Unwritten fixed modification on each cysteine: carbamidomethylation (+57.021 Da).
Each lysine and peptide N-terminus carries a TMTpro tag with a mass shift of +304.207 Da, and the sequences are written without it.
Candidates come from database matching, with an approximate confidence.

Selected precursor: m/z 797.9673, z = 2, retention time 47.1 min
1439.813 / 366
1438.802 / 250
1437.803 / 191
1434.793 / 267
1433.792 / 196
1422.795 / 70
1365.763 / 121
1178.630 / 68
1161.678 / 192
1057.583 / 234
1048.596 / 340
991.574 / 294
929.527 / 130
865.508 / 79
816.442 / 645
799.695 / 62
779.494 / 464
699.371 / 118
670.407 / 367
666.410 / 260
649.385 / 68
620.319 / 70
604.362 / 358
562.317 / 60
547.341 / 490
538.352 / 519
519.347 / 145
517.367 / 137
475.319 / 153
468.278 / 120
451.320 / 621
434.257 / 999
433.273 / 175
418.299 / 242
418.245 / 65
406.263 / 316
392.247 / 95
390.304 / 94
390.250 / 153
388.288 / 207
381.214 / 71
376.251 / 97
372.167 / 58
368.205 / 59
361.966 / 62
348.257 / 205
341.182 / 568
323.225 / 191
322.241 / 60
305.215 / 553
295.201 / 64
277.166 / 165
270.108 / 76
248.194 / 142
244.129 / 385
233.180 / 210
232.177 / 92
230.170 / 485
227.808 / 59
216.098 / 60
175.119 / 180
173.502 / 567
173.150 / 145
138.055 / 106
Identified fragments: 216.098: internal QS, 270.108: internal GPD, 305.215: whole tag, 390.250: y4++, 406.263: a1, 434.257: b1, 451.320: y1, 519.347: a2, 538.352: y2, 547.341: b2, 604.362: b3, 649.385: y3-NH3, 666.410: y3, 779.494: y4, 816.442: b5, 929.527: b6, 991.574: y6, 1048.596: y7, 1057.583: b7, 1161.678: y8
Peptide matches:
- ELGPDLQSK (almost certain)
Mods: only the fixed ones
Mass error: -1.4 ppm
Intensity explained: 48%
Species: Rattus norvegicus
Precursor neutral mass: 1593.920 Da

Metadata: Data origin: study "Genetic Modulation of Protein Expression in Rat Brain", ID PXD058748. Origin (species): Rattus norvegicus. Sample conditions: material: whole brain. Proteins were cut into peptides with trypsin. The fragmentation method was HCD, and the measurements were made on Orbitrap Fusion.